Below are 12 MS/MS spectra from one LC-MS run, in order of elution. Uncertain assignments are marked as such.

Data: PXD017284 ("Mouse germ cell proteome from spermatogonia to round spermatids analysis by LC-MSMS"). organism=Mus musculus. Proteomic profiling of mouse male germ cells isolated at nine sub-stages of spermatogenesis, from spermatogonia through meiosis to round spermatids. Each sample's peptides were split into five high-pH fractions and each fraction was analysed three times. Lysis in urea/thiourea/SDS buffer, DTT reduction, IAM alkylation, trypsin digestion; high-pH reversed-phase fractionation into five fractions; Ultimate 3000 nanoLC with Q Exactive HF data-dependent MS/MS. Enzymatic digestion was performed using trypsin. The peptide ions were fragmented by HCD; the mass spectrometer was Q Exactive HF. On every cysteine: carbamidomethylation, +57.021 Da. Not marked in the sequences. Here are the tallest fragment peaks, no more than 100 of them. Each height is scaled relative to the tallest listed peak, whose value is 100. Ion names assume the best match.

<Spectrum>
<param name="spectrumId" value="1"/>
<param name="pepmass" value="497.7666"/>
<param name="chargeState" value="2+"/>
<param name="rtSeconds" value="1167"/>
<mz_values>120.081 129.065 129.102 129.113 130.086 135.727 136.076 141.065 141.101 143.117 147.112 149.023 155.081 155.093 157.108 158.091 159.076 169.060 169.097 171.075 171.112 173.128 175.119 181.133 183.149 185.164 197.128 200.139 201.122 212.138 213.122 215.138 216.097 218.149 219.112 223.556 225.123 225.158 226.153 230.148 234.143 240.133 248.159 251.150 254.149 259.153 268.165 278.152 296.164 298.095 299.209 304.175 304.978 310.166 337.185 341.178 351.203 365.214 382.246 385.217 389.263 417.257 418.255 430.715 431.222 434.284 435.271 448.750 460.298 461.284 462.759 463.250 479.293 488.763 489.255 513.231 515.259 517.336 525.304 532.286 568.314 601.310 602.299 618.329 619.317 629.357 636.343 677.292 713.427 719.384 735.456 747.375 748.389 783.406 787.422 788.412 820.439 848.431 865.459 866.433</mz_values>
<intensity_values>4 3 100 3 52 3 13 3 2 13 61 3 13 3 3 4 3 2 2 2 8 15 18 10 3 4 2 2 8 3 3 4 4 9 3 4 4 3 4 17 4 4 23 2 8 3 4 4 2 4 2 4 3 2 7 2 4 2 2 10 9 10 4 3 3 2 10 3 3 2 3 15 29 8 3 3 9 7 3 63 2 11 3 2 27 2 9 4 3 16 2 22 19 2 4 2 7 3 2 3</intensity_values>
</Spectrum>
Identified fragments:
* 129.102 = y(1)-H2O
* 532.286 = b(4)
* 147.112 = y(1)
* 130.086 = y(1)-NH3
* 619.317 = b(5)
* 248.159 = y(2)
* 747.375 = b(6)
* 230.148 = y(2)-H2O
* 719.384 = a(6)
* 463.250 = y(4)
* 601.310 = b(5)-H2O
* 417.257 = b(3)
* 515.259 = b(4)-NH3
* 389.263 = a(3)
* 488.763 = parent-H2O^2
* 304.175 = b(2)
* 216.097 = internal SQ
* 120.081 = imm F
* 129.113 = a(1)
* 848.431 = b(7)
* 489.255 = parent-NH3^2
* 310.166 = b(5)^2
Call: RFLN[+0.9840]SQTK
Estimated confidence: 99%
Modifications: deamidation on N4; Theoretical neutral mass: 993.5243 Da; Share of listed intensity explained: 54%; Taxon: Mus musculus; Neutral mass: 993.519 Da

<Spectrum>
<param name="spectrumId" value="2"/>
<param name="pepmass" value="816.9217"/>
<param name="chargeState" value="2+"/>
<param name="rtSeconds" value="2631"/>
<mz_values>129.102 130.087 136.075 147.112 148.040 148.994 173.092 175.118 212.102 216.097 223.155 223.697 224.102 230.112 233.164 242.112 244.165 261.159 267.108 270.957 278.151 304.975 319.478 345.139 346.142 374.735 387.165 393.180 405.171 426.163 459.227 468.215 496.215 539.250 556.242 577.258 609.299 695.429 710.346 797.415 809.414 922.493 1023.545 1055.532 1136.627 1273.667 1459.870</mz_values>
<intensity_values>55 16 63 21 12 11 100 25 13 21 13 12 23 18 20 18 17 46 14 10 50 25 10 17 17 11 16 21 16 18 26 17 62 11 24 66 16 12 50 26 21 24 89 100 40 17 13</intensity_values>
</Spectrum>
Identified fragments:
* 1023.545 = y(9)
* 136.075 = imm Y
* 496.215 = b(4)
* 710.346 = b(6)
* 1136.627 = y(10)
* 175.118 = y(1)
* 922.493 = b(8)
* 809.414 = y(7)
* 230.112 = b(2)
* 609.299 = b(5)
* 212.102 = b(2)-H2O
Call: TQEHITLVYTPSSR at M+1
Estimated confidence: 99%
Modifications: none; Theoretical neutral mass: 1630.8315 Da; Share of listed intensity explained: 31%; Neutral mass: 1631.829 Da (M+1 peak)

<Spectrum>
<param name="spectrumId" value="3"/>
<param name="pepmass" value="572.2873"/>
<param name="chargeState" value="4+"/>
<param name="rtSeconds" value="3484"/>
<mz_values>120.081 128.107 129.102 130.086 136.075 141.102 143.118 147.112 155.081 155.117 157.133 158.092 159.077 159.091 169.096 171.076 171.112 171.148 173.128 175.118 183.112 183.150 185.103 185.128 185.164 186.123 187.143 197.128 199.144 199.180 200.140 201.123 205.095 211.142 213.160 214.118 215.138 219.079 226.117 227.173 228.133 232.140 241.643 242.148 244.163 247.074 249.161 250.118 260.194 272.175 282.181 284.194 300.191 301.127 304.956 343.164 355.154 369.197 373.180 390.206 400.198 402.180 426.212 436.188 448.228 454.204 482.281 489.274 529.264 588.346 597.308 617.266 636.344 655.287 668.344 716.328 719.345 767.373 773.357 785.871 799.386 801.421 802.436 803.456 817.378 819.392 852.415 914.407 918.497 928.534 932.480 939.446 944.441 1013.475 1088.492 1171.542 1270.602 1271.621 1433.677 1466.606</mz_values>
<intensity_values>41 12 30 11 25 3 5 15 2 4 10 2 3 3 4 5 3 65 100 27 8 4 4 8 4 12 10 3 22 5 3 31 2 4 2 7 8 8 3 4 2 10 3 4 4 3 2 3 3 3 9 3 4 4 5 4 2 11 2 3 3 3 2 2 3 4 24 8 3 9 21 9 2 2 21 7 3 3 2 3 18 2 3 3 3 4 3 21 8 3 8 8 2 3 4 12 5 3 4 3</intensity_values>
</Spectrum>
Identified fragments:
* 171.148 = a(2)
* 175.118 = y(1)
* 136.075 = imm Y
* 482.281 = y(4)
* 199.144 = b(2)
* 914.407 = y(8)
* 597.308 = y(5)
* 668.344 = y(6)
* 799.386 = y(7)
* 1171.542 = y(11)
* 369.197 = y(3)
* 232.140 = y(2)
* 282.181 = b(3)-H2O
* 1270.602 = y(12)
* 185.103 = y(3)^2
* 300.191 = b(3)
* 1433.677 = y(13)
* 1013.475 = y(9)
* 400.198 = y(7)^2
* 785.871 = y(14)^2
* 241.643 = y(4)^2
* 158.092 = y(1)-NH3
Call: VVTVGSATHYVGTVDMADLHGR at M+1
Estimated confidence: 99%
Modifications: none; Theoretical neutral mass: 2284.1270 Da; Share of listed intensity explained: 37%; Taxon: Mus musculus; Neutral mass: 2285.120 Da (M+1 peak)

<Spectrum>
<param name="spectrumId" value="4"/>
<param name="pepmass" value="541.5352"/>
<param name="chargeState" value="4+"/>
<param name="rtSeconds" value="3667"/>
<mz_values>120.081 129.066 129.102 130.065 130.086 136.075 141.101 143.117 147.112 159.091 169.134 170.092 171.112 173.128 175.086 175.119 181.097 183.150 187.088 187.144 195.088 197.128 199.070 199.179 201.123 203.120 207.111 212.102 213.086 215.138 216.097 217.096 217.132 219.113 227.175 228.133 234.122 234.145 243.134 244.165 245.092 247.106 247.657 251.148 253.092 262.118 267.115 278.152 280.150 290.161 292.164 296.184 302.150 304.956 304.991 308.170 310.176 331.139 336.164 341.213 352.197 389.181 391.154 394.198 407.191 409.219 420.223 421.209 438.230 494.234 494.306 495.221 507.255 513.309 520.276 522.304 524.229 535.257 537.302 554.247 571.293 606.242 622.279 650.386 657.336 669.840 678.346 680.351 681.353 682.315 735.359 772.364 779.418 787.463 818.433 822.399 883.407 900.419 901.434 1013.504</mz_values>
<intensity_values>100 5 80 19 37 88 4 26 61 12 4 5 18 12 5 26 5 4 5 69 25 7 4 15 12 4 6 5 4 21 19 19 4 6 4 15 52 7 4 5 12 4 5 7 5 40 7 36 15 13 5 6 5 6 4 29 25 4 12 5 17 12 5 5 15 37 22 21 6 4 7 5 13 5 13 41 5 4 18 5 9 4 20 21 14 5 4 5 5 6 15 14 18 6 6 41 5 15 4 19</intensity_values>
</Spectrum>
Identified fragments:
* 129.102 = y(1)-H2O
* 187.144 = a(2)
* 147.112 = y(1)
* 522.304 = b(5)
* 409.219 = b(4)
* 130.086 = y(1)-NH3
* 278.152 = y(2)
* 308.170 = internal IHG
* 310.176 = b(6)^2
* 215.138 = b(2)
* 1013.504 = y(8)
* 352.197 = b(3)
* 407.191 = y(3)
* 900.419 = y(7)
* 772.364 = y(6)
* 657.336 = y(5)
* 520.276 = y(4)
* 507.255 = y(8)^2
* 389.181 = y(3)-H2O
* 494.306 = a(5)
* 197.128 = b(2)-H2O
* 669.840 = y(11)-NH3^2
* 883.407 = y(7)-NH3
* 495.221 = internal DHLE
* 494.234 = internal LQDH
* 678.346 = y(11)^2
Call: TIHGIPTSQTLLQDHLEMK at M+1
Estimated confidence: 99%
Modifications: none; Theoretical neutral mass: 2161.1201 Da; Share of listed intensity explained: 39%; Taxon: Mus musculus; Neutral mass: 2162.112 Da (M+1 peak)

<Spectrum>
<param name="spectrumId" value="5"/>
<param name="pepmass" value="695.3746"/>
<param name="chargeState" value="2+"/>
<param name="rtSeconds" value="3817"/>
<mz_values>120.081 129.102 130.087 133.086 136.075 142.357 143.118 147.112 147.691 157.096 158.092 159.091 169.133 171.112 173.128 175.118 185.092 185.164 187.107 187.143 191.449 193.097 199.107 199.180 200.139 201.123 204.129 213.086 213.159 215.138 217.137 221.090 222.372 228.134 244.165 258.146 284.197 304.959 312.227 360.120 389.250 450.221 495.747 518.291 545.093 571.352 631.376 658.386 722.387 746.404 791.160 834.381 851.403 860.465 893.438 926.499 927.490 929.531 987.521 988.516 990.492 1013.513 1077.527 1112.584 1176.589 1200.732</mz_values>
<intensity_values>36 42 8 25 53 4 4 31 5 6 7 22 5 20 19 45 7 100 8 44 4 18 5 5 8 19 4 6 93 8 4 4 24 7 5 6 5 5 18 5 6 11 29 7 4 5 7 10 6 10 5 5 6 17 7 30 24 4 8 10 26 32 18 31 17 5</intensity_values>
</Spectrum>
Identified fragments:
* 185.164 = a(2)
* 213.159 = b(2)
* 175.118 = y(1)
* 495.747 = y(8)^2
* 990.492 = y(8)
* 312.227 = b(3)
* 1077.527 = y(9)
* 1176.589 = y(10)
* 746.404 = y(6)
* 518.291 = y(4)
* 631.376 = y(5)
* 158.092 = y(1)-NH3
* 893.438 = y(7)
* 389.250 = y(3)
* 360.120 = internal PM[+15.9949]D
Call: VIVSPM[+15.9949]DLETIR at M+1
Estimated confidence: 99%
Modifications: oxidation on M6; Theoretical neutral mass: 1387.7381 Da; Share of listed intensity explained: 36%; Taxon: Mus musculus; Neutral mass: 1388.735 Da (M+1 peak)

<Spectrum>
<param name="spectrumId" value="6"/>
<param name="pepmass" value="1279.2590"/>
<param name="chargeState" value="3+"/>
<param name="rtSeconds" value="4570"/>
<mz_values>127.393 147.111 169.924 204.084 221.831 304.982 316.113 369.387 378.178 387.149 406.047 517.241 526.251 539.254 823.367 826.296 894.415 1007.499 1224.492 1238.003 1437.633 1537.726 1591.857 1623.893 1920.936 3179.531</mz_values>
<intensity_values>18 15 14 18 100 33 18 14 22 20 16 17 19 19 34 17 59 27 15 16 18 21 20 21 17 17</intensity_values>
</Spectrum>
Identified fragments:
* 894.415 = y(8)
* 823.367 = y(7)
* 1007.499 = y(9)
* 378.178 = y(3)
* 1537.726 = b(15)
* 387.149 = b(4)
* 316.113 = b(3)
* 147.111 = y(1)
Call: DAEALAAAQQHFNAVSAGLSSNEDGAEATLAGQM[+15.9949]IACK at M+2
Estimated confidence: 60%
Neutral mass: 3834.755 Da (M+2 peak)

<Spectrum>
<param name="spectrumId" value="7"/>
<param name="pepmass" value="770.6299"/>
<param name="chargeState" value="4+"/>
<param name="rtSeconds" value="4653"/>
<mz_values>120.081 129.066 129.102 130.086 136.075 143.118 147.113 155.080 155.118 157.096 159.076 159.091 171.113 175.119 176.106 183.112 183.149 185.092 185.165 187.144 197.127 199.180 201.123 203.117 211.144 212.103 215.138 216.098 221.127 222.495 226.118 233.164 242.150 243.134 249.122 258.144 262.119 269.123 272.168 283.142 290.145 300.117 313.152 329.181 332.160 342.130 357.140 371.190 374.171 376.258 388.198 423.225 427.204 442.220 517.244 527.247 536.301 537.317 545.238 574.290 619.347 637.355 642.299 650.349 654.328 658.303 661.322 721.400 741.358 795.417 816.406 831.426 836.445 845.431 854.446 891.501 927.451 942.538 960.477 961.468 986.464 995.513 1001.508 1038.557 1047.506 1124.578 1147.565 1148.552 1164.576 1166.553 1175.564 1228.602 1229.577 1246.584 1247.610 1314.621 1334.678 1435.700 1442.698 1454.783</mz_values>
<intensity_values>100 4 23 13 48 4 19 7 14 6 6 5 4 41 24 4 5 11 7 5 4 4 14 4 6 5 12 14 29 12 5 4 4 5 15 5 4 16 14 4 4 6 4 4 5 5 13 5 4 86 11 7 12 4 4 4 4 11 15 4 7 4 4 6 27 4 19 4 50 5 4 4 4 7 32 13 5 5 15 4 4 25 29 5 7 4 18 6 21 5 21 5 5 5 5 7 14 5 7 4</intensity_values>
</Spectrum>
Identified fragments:
* 120.081 = imm F
* 741.358 = y(7)
* 136.075 = imm Y
* 175.119 = y(1)
* 854.446 = y(8)
* 221.127 = a(2)
* 1001.508 = y(9)
* 654.328 = y(6)
* 1164.576 = y(10)
* 1175.564 = b(10)
* 1147.565 = y(10)-NH3
* 960.477 = b(8)
* 249.122 = b(2)
* 201.123 = internal LS
* 1334.678 = y(12)
* 216.098 = internal SQ
* 357.140 = internal PSDG
* 427.204 = y(3)
* 215.138 = internal TI
* 185.092 = internal PS
* 1047.506 = b(9)
* 619.347 = b(5)
* 157.096 = internal PS-CO
* 300.117 = internal PSD
* 159.076 = internal TG
* 371.190 = y(7)^2
* 332.160 = b(3)-H2O
* 342.130 = internal PN[+0.9840]E
* 187.144 = internal TI-CO
* 226.118 = internal QP
* 258.144 = internal LSG
* 197.127 = internal TI-H2O
* 171.113 = internal GI
* 574.290 = y(16)^3
* 313.152 = internal SQP
* 129.066 = internal GA
* 831.426 = b(7)
* 836.445 = y(8)-H2O
* 183.112 = internal LS-H2O
* 329.181 = internal GITG
* 143.118 = internal GI-CO
* 290.145 = y(2)
Call: FTTIRPN[+0.9840]ESQPSDGITGLYFLSGAVHDR
Estimated confidence: 95%
Modifications: deamidation on N7; Theoretical neutral mass: 3078.5047 Da; Share of listed intensity explained: 55%; Taxon: Mus musculus; Neutral mass: 3078.490 Da

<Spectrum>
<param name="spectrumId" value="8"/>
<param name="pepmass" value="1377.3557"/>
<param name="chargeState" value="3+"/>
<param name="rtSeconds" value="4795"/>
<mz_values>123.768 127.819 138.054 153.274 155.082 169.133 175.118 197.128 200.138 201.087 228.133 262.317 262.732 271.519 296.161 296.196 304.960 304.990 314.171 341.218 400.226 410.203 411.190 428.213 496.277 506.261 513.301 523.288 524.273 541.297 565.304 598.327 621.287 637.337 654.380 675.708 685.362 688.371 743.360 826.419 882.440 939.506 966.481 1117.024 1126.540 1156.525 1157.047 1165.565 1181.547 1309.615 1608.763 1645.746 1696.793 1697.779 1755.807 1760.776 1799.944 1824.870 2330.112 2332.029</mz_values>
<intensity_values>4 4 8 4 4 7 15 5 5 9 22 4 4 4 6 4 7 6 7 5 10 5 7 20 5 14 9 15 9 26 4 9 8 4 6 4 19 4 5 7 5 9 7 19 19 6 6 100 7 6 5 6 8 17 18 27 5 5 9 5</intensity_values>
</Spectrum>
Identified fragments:
* 1165.565 = y(21)^2
* 541.297 = b(5)
* 228.133 = internal LN
* 428.213 = b(4)
* 685.362 = y(6)
* 1117.024 = y(20)^2
* 175.118 = y(1)
* 523.288 = b(5)-H2O
* 506.261 = internal PPPVD
* 400.226 = y(3)
* 598.327 = y(5)
* 524.273 = b(5)-NH3
* 2330.112 = y(21)
* 201.087 = b(2)
* 939.506 = b(9)
* 513.301 = a(5)
* 621.287 = internal PPPVDD
* 826.419 = b(8)
* 169.133 = internal PV-CO
* 1181.547 = y(11)
* 966.481 = y(9)
* 411.190 = b(4)-NH3
* 314.171 = b(3)
* 654.380 = b(6)
* 1309.615 = y(12)
* 1157.047 = y(21)-NH3^2
* 296.161 = b(3)-H2O
* 1824.870 = y(16)
* 200.138 = internal LN-CO
* 1608.763 = y(14)
* 197.128 = internal PV
* 410.203 = b(4)-H2O
* 341.218 = internal LNI
Call: EALNIIGDISTSTVSTPVPPPVDDTWLQNTSGHSPTPQR at M+2
Estimated confidence: 90%
Modifications: none; Theoretical neutral mass: 4127.0447 Da; Share of listed intensity explained: 68%; Taxon: Mus musculus; Neutral mass: 4129.045 Da (M+2 peak)

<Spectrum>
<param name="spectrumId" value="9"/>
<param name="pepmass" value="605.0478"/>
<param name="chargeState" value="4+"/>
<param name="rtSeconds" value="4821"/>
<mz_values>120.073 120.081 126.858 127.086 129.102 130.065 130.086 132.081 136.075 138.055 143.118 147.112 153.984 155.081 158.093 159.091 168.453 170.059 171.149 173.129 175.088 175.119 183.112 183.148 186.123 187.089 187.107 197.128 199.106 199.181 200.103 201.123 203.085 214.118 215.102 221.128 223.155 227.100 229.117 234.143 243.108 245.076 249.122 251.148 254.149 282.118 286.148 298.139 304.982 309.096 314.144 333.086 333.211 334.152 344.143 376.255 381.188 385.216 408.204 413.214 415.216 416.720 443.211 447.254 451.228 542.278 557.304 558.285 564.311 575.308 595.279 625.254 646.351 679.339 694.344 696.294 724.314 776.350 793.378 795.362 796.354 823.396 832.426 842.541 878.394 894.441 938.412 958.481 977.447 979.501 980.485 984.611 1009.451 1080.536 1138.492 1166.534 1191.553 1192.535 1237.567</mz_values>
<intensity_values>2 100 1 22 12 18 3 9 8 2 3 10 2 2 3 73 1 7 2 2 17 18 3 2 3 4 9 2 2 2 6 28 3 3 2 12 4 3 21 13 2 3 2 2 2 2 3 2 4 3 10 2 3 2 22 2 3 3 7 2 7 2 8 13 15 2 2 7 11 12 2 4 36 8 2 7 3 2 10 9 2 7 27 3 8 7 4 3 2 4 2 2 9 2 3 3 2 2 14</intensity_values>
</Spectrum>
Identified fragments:
* 120.081 = imm F
* 159.091 = imm W
* 646.351 = y(6)
* 201.123 = a(2)
* 832.426 = y(7)
* 344.143 = b(3)
* 229.117 = b(2)
* 1237.567 = b(12)
* 447.254 = y(4)
* 234.143 = y(2)
* 129.102 = y(1)-H2O
* 221.128 = internal TF-CO
* 575.308 = y(5)
* 314.144 = internal AQN
* 147.112 = y(1)
* 187.107 = internal VS
* 443.211 = b(4)
* 408.204 = y(7)-NH3^2
* 558.285 = y(5)-NH3
* 823.396 = b(8)
* 415.216 = a(4)
* 200.103 = internal AQ
* 979.501 = y(8)
* 333.211 = y(3)
* 130.086 = y(1)-NH3
* 1166.534 = b(11)
* 245.076 = internal ED
* 186.123 = internal NV-CO
* 381.188 = internal VGSH
* 214.118 = internal NV
* 215.102 = internal DV
* 243.108 = internal QN
* 413.214 = internal AQNV
* 334.152 = internal FW
* 416.720 = y(7)^2
* 249.122 = internal TF
* 557.304 = y(5)-H2O
* 282.118 = internal GSH
* 1080.536 = y(9)
* 542.278 = b(5)
Call: VEDVVGSHVEDAVTFWAQNVSK at M+1
Estimated confidence: 99%
Modifications: none; Theoretical neutral mass: 2415.1707 Da; Share of listed intensity explained: 63%; Taxon: Mus musculus; Neutral mass: 2416.162 Da (M+1 peak)

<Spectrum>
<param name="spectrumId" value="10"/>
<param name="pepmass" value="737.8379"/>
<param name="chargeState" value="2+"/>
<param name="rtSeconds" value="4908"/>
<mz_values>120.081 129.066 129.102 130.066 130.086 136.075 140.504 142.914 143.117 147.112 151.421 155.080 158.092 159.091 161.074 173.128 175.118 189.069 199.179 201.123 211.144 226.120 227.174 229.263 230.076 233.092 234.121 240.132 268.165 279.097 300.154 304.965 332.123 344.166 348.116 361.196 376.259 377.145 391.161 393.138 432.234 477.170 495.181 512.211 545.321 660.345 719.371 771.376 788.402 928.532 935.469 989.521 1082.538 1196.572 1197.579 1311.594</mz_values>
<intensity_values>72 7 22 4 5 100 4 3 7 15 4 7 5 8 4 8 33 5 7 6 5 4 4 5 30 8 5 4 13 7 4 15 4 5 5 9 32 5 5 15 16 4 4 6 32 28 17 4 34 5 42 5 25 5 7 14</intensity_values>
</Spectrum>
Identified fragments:
* 136.075 = imm Y
* 120.081 = imm F
* 935.469 = y(7)
* 788.402 = y(6)
* 175.118 = y(1)
* 545.321 = y(4)
* 230.076 = internal N[+0.9840]N
* 660.345 = y(5)
* 1082.538 = y(8)
* 432.234 = y(3)
* 393.138 = b(3)
* 361.196 = y(2)
* 159.091 = imm W
* 279.097 = b(2)
* 391.161 = internal FQD
* 158.092 = y(1)-NH3
* 1196.572 = y(9)
* 377.145 = internal N[+0.9840]NF
* 771.376 = y(6)-NH3
* 300.154 = internal DLA
Call: YN[+0.9840]NFFQDLAWR
Estimated confidence: 98%
Modifications: deamidation on N2; Theoretical neutral mass: 1473.6677 Da; Share of listed intensity explained: 63%; Taxon: Mus musculus; Neutral mass: 1473.661 Da

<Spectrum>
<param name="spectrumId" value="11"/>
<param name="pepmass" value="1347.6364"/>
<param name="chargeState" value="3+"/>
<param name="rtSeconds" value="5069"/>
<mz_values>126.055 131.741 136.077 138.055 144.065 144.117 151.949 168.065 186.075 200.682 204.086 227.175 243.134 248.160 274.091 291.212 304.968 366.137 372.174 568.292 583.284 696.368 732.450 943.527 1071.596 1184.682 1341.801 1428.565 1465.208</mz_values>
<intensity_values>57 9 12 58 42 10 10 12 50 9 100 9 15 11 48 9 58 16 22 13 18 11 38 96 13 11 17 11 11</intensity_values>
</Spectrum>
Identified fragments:
* 943.527 = y(8)
* 372.174 = b(3)
* 243.134 = b(2)
* 1071.596 = y(9)
* 568.292 = b(5)-H2O
* 136.077 = imm Y
* 696.368 = internal PGEWII
* 248.160 = y(2)
* 1184.682 = y(10)
Call: LEELTPSSSSAFSSTSAESDMYYGQSLLQPGEWIITK at M+1
Estimated confidence: 60%
Neutral mass: 4039.887 Da (M+1 peak)

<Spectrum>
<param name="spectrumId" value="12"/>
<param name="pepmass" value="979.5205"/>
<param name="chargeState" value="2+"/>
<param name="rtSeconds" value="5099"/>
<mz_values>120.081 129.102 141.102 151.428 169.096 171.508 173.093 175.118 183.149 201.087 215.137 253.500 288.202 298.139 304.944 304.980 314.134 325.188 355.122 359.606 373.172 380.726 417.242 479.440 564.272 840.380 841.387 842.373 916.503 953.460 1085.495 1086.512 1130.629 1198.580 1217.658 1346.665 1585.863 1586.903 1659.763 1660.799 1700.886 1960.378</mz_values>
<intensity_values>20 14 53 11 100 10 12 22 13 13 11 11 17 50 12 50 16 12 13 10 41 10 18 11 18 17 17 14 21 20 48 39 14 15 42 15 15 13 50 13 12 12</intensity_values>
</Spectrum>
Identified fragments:
* 1217.658 = y(11)
* 373.172 = b(3)
* 175.118 = y(1)
* 916.503 = y(8)
* 417.242 = y(3)
* 288.202 = y(2)
* 1585.863 = y(15)
* 1130.629 = y(10)
* 1700.886 = y(16)
Call: KEN[+0.9840]GPTLSTISALLDELR
Estimated confidence: 90%
Modifications: deamidation on N3; Theoretical neutral mass: 1957.0368 Da; Share of listed intensity explained: 21%; Taxon: Mus musculus; Neutral mass: 1957.026 Da